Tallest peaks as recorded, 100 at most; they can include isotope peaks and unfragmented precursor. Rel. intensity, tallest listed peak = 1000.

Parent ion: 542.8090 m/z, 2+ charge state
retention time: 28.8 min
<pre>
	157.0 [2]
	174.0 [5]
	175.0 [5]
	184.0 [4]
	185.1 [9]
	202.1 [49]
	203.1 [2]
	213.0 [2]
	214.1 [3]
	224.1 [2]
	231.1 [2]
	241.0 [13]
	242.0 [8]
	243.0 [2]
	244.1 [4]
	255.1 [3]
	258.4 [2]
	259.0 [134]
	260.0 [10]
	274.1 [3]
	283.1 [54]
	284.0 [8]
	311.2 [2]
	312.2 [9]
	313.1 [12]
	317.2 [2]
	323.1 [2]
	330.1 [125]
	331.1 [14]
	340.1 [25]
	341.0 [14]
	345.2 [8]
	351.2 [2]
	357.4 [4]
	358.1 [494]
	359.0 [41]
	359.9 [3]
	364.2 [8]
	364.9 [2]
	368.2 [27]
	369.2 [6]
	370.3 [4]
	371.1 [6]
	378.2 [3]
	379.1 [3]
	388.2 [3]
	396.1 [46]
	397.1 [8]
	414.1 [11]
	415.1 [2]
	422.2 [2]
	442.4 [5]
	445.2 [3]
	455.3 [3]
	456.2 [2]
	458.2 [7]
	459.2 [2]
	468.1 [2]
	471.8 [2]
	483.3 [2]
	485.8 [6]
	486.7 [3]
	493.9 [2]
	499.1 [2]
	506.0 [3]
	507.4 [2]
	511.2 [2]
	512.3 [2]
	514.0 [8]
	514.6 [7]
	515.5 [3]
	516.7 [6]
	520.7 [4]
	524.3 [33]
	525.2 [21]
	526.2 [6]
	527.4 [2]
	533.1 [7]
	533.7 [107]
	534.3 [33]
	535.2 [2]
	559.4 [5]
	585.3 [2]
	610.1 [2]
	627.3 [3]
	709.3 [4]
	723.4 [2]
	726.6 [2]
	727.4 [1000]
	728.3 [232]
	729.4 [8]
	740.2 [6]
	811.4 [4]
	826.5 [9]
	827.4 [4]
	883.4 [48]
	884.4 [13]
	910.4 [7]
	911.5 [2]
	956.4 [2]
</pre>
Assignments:
727.4  y7
883.4  y9 +GV
202.1  b2 +NS
259.0  b3 +G
358.1  b4 +V
340.1  b4-H2O
330.1  a4
533.7  precursor-H2O++
359.0  b4 isotope
728.3  y7 isotope
884.4  y9 isotope
Sequences that fit:
1. NSGVPATLAVR (90%)
Mods: none; Formula: C46H81N15O15; Calculated monoisotopic mass: 1083.6037 Da; Bonds covered: 3 of 10; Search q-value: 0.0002; Order taken from the database: N1-S2, P5-R11

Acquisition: Sample conditions: run type: standard; material: synthetic tryptic peptide pool. The peptide ions were fragmented by CID; the mass spectrometer was Orbitrap Fusion ETD. Fragments were measured at unit resolution, so match them within 0.5 m/z. Source: synthetic peptides.